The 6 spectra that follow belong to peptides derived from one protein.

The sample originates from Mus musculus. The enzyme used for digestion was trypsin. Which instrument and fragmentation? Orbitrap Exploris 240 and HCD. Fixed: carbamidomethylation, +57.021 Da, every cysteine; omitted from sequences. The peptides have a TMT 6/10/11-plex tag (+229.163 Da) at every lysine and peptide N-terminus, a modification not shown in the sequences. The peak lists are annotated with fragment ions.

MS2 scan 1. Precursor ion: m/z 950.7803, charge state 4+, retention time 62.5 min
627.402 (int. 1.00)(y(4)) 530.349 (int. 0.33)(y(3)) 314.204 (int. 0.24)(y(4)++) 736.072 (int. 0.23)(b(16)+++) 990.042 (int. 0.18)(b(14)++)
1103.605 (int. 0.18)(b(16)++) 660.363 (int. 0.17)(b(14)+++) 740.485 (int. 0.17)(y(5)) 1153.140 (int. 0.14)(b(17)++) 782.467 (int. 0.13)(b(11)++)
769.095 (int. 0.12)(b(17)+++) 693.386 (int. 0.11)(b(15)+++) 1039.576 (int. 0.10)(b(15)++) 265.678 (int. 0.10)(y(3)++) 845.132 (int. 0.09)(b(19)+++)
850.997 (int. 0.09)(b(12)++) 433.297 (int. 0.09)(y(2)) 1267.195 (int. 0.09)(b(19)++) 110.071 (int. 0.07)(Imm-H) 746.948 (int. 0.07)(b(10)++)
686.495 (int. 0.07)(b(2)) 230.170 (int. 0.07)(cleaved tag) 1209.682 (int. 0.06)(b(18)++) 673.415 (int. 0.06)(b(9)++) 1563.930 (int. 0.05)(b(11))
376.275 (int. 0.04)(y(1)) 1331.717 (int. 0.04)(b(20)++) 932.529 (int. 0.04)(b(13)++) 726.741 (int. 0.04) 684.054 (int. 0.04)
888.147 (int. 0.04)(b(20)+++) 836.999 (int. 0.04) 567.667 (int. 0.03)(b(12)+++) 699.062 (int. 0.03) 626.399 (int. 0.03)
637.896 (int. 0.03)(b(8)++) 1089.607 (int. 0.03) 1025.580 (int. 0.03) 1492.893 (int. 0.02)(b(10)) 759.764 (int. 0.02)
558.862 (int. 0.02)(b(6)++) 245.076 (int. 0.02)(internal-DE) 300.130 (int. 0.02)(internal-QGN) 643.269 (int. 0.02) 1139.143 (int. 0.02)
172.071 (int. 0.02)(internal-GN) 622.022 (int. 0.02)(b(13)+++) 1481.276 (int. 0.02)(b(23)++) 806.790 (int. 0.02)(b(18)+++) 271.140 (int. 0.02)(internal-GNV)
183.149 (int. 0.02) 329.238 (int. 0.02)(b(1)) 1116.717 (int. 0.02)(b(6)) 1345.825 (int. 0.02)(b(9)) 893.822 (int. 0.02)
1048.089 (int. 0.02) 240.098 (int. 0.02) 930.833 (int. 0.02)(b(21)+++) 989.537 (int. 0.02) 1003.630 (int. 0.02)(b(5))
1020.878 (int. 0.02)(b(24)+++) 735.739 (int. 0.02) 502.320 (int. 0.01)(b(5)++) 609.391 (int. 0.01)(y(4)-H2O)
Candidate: VKPGYLGTAFAHYDVQVIDEQGNVLPPGK
Confidence in the match: 0.99

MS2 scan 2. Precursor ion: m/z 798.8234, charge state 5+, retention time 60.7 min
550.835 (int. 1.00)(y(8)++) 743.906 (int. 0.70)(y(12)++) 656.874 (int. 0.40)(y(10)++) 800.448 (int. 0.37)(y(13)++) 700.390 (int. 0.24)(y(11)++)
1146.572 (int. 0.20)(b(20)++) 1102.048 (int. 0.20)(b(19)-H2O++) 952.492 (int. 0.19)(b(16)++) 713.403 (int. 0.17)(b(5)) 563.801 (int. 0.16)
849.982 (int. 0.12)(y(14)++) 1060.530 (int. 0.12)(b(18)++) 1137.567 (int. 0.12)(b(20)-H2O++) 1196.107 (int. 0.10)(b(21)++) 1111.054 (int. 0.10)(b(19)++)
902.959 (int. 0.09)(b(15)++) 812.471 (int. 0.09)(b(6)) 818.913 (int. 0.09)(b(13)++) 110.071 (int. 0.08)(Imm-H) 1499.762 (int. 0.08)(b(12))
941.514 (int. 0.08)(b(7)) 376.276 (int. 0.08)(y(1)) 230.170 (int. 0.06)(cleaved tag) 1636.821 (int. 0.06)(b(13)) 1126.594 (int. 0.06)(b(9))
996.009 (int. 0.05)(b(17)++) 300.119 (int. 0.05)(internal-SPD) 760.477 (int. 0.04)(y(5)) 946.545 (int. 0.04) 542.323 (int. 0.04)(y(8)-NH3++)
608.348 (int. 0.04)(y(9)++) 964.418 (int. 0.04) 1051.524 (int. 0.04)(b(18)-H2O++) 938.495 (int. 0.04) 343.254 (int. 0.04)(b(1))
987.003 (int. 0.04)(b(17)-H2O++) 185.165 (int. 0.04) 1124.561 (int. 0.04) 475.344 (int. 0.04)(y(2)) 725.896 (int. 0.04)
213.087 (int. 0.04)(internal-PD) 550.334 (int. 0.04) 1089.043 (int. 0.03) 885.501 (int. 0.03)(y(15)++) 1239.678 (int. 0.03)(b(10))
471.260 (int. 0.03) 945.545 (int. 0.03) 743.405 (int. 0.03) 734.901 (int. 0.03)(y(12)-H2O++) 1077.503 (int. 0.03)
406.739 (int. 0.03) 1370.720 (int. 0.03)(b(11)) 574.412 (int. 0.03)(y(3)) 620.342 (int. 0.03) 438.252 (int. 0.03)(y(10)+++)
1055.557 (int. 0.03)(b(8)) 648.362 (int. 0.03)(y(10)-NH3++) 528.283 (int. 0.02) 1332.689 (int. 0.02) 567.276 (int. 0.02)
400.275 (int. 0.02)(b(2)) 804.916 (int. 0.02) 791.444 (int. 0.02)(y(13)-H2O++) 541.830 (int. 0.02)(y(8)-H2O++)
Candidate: IGPSEVENALMEHPAVSETAVISSPDPSRGEVVK
Confidence in the match: 0.99

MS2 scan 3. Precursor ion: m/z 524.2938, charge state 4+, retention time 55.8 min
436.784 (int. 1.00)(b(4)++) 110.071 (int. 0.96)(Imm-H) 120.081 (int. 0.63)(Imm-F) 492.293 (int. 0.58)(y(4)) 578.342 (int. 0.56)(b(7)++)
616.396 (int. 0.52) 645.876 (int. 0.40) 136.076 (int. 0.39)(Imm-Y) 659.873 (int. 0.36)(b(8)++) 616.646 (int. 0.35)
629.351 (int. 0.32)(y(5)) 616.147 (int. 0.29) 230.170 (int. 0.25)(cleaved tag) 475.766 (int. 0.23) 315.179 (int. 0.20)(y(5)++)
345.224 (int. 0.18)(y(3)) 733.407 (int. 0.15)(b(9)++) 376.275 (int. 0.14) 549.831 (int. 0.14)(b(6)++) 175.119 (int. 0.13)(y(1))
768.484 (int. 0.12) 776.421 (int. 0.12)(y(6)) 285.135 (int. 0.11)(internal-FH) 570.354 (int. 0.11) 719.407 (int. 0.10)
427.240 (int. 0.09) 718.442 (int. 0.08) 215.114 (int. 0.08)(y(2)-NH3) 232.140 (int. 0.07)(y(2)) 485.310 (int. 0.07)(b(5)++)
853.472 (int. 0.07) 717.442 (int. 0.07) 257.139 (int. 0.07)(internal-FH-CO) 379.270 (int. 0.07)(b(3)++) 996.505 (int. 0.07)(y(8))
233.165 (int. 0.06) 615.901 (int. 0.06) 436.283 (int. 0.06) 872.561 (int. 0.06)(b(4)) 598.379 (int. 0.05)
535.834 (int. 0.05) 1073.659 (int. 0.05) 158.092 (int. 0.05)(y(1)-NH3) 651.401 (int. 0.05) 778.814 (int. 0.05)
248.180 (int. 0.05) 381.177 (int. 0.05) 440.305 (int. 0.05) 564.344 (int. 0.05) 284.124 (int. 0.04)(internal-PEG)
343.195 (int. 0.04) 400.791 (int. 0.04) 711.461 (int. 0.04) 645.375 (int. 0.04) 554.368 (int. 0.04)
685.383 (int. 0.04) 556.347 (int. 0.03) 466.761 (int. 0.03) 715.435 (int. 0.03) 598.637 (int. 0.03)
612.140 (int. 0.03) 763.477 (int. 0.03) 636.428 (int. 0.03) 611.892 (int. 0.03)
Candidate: GIKDPEGYFHFIGR
Confidence in the match: 0.99

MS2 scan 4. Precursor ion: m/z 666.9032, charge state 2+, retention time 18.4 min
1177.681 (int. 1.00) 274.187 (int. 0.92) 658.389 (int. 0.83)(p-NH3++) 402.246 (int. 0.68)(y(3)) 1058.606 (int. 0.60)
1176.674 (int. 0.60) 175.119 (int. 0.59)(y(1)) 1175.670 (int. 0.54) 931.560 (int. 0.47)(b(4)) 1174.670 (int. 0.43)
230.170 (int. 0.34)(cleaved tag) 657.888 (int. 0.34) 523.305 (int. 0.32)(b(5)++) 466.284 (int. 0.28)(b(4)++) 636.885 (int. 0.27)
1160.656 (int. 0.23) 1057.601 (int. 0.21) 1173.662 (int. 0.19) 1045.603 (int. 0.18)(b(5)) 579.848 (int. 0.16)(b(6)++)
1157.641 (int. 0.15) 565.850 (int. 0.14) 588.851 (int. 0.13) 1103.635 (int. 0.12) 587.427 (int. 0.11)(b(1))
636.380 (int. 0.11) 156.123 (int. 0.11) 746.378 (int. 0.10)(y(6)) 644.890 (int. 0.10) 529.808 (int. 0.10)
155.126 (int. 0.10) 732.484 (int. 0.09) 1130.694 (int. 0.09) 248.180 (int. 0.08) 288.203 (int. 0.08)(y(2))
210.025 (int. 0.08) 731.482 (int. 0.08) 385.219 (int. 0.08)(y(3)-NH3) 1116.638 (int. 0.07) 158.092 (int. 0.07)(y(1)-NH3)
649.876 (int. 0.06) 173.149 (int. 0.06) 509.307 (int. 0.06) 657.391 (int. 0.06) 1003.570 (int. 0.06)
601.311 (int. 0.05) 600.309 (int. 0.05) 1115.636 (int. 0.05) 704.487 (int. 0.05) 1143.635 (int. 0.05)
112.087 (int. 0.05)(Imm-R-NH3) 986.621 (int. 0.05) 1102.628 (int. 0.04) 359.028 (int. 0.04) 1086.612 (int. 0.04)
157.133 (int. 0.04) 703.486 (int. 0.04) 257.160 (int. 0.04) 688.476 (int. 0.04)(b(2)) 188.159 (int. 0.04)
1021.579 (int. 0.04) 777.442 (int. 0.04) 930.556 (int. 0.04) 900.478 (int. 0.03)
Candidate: KTQDNIR
Confidence in the match: 0.99

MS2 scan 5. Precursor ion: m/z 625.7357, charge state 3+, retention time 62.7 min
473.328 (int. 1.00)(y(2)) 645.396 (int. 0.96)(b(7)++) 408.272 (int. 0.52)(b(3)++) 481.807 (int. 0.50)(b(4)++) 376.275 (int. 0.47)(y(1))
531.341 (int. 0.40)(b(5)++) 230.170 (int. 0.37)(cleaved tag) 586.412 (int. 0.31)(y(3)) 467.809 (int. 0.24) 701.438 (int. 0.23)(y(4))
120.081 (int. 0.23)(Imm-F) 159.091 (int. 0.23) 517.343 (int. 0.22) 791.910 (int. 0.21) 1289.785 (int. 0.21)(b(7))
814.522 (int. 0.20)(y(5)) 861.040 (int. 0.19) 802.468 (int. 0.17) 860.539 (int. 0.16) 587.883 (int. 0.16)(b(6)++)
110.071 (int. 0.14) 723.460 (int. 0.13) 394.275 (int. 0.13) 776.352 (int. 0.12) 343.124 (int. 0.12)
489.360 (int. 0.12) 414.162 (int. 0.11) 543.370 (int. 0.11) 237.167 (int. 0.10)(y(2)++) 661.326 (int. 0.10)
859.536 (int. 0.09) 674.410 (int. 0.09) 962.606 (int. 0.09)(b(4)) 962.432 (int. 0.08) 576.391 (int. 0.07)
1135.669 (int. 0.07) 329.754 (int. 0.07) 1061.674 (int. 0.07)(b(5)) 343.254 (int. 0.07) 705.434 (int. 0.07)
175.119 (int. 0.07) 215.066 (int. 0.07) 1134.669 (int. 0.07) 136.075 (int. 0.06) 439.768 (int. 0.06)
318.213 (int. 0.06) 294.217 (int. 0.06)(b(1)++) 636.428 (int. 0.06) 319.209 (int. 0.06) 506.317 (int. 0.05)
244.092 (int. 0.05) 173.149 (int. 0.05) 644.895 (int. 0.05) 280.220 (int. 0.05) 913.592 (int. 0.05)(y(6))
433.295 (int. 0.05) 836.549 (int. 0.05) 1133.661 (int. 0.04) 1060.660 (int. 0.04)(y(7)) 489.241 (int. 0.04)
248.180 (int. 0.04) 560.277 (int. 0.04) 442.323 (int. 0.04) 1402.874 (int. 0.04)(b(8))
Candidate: KVEFVLDLPK
Confidence in the match: 0.99
Probably mixed in: LVTMQIWDTAGQER (3+, m/z 626.33): y(1) 175.119, b(2) 442.323, y(4) 489.241, b(3) 543.370, y(5) 560.277, y(6) 661.326, b(4) 674.410, y(7) 776.352, b(5) 802.468, y(8) 962.432

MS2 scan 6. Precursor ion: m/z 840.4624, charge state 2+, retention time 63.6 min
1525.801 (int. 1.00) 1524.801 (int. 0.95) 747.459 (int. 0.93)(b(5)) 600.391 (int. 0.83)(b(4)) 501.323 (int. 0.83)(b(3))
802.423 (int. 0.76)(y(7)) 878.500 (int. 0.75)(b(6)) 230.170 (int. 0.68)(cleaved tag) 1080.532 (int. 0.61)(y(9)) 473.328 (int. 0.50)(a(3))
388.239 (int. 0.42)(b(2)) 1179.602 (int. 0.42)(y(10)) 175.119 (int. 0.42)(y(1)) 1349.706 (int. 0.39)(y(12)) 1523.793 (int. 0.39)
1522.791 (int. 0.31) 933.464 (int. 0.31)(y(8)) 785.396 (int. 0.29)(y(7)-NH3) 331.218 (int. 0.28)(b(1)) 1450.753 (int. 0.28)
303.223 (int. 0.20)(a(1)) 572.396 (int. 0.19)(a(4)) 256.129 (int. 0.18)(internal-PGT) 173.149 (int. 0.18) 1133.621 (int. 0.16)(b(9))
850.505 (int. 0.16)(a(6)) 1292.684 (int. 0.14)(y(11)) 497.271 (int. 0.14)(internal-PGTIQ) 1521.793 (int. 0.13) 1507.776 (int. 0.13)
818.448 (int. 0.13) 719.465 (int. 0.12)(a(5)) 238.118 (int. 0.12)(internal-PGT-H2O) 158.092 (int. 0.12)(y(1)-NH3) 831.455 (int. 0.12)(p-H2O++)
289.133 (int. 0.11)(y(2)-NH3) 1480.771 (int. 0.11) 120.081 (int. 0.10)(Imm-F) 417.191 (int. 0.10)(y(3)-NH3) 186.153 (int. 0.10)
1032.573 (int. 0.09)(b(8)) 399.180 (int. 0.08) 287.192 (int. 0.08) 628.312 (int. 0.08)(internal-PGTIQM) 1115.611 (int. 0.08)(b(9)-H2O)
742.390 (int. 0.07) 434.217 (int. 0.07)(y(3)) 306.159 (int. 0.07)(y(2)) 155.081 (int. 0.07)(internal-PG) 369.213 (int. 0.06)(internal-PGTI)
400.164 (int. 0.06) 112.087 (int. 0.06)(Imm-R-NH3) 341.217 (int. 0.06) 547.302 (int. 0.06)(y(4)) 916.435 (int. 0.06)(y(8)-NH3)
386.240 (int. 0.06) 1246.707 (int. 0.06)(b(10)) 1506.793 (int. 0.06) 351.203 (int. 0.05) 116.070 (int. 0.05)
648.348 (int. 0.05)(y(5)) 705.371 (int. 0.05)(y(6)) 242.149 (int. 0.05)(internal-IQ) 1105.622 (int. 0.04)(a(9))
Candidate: TGLVFMPGTIQMR
Confidence in the match: 0.99

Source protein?
Acyl-coenzyme A synthetase ACSM2, mitochondrial (Acsm2, Q8K0L3).

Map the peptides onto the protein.
TGLVFMPGTIQMR (129-141), VKPGYLGTAFAHYDVQVIDEQGNVLPPGK (379-407), KTQDNIR (433-439), GIKDPEGYFHFIGR (449-462), IGPSEVENALMEHPAVSETAVISSPDPSRGEVVK (474-507), KVEFVLDLPK (544-553).

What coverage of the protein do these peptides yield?
Coverage by residue: 107 of 575 (19%).